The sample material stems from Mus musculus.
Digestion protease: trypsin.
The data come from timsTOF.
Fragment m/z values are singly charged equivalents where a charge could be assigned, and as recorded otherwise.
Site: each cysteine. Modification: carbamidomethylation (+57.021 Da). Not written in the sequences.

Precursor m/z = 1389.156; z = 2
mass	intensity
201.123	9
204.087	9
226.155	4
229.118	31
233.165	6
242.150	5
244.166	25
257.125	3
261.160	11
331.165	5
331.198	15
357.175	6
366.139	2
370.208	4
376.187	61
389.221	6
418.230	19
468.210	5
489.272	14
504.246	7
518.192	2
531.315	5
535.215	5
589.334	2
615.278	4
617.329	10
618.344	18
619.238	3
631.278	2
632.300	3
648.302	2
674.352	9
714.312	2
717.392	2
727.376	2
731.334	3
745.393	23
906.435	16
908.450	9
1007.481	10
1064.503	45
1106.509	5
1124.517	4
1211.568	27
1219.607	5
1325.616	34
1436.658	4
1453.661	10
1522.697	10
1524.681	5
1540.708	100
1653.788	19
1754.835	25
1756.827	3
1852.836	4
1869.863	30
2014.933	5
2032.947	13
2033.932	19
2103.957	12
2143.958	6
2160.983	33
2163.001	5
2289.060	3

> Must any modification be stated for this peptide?
The answer is no.

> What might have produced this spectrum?
1. DLFLQGAYDTISQNFGTCQSLSSPK	firm

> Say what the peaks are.
y2 244.166; y3 331.198; y4 418.230; y5 531.315; y6 618.344; y8 906.435; y9 1007.481; y10 1064.503; y11 1211.568; y12 1325.616; y13 1453.661; y14 1540.708; y15 1653.788; y16 1754.835; y17 1869.863; y19 2103.957; y20 2160.983; y21 2289.060; b2 229.118; b3 376.187; b4 489.272; b5 617.329; b6 674.352; b7 745.393; b8 908.450; b10 1124.517; y2-18 226.155; y13-17 1436.658; y14-18 1522.697; y17-17 1852.836; y18-18 2014.933; y20-17 2143.958; b7-18 727.376; b10-18 1106.509; b11-18 1219.607; a2 201.123; a5 589.334; a7 717.392; internal-LF-28 233.165; internal-LQ 242.150; internal-QGA 257.125; internal-LF 261.160; internal-LQGA 370.208; internal-FLQ 389.221

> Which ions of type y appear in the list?
y2, y3, y4, y5, y6, y8, y9, y10, y11, y12, y13, y14, y15, y16, y17, y19, y20 and y21.

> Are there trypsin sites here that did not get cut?
It has none.